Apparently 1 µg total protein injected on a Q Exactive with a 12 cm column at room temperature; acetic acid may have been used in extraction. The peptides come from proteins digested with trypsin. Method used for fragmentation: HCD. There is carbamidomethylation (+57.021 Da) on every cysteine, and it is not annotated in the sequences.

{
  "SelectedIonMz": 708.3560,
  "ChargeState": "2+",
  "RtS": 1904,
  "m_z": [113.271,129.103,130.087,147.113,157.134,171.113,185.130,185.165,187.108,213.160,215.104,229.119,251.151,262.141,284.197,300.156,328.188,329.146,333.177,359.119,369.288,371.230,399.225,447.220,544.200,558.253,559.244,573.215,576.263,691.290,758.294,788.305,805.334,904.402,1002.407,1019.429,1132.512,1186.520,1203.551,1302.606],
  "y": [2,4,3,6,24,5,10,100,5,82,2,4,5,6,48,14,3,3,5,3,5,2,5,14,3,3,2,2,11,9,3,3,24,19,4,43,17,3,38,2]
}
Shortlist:
- LVAIDVNDENADK, 0.99
Formula: C59H98N16O24
Monoisotopic mass: 1414.6940 Da
Explained intensity: 95%
Cleavages seen: 11 of 12
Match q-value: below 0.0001
Order taken from the database: L1-V2
Annotation:
ion	m/z
y1	147.113
y2	262.141
y3	333.177
y4	447.220
y5	576.263
y6	691.290
y7	805.334
y8	904.402
y9	1019.429
y10	1132.512
y11	1203.551
b2	213.160
b3	284.197
y1-H2O	129.103
y1-NH3	130.087
y5-H2O	558.253
y7-NH3	788.305
y9-NH3	1002.407
y11-NH3	1186.520
a2	185.165
int AI-CO	157.134
int VA	171.113
int AI	185.130
int DV-CO	187.108
int DV	215.104
int ID	229.119
int AID	300.156
int IDV	328.188
int DVN	329.146
int NDE	359.119
int VAID	399.225